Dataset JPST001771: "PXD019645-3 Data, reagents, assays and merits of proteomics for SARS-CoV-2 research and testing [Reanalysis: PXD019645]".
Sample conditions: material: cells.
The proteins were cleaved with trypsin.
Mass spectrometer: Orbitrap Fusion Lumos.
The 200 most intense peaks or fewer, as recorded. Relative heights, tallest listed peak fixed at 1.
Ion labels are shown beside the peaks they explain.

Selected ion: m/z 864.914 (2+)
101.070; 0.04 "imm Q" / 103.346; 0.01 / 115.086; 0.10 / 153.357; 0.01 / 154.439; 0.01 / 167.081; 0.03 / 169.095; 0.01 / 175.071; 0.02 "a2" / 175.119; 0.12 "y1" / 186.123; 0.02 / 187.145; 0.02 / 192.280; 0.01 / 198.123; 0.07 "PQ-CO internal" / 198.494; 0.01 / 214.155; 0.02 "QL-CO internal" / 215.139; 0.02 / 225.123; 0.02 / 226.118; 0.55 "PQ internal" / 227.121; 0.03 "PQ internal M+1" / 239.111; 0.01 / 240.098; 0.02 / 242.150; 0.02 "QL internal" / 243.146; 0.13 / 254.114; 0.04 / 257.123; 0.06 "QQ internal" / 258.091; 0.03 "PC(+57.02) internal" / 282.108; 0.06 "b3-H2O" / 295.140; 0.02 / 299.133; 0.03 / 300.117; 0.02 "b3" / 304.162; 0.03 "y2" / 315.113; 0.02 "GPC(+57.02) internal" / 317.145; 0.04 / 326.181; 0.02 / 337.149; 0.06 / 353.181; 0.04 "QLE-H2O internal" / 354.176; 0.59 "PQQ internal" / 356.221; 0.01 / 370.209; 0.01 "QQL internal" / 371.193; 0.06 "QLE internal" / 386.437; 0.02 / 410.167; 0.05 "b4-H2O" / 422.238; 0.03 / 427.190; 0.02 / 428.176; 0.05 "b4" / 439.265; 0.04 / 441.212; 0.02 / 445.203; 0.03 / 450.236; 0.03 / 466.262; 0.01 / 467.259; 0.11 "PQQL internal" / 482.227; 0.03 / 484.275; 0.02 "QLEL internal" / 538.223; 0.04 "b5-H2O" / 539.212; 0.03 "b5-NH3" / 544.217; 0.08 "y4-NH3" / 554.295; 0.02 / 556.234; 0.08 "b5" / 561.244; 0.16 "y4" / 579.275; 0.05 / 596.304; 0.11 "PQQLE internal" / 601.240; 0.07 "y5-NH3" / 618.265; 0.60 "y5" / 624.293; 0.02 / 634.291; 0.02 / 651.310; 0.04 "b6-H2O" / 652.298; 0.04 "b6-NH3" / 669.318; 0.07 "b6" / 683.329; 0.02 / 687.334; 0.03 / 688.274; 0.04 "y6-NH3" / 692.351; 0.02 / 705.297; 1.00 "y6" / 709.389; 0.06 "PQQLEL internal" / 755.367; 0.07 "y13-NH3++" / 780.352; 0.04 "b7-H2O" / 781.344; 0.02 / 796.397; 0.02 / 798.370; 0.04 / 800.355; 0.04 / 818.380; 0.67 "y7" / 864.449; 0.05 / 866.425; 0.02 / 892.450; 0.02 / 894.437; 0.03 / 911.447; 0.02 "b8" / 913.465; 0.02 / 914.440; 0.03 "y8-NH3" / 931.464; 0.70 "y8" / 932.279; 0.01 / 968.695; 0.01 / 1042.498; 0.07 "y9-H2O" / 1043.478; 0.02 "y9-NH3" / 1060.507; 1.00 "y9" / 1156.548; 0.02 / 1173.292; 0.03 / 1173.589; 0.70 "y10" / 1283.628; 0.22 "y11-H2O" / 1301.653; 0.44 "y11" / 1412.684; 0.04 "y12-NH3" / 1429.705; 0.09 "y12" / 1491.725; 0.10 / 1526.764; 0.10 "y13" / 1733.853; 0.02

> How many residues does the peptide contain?
The peptide has 15 residues.

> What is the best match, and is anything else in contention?
- DSPQQLELLSGPC(+57.02)ER 99%

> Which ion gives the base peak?
The peak at m/z 1060.507 is the ion y9, which here means the last 9 residues (ELLSGPCER), charge 1+.

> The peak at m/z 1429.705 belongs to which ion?
m/z 1429.705 represents y12, namely the last 12 residues (QQLELLSGPCER), charge 1+.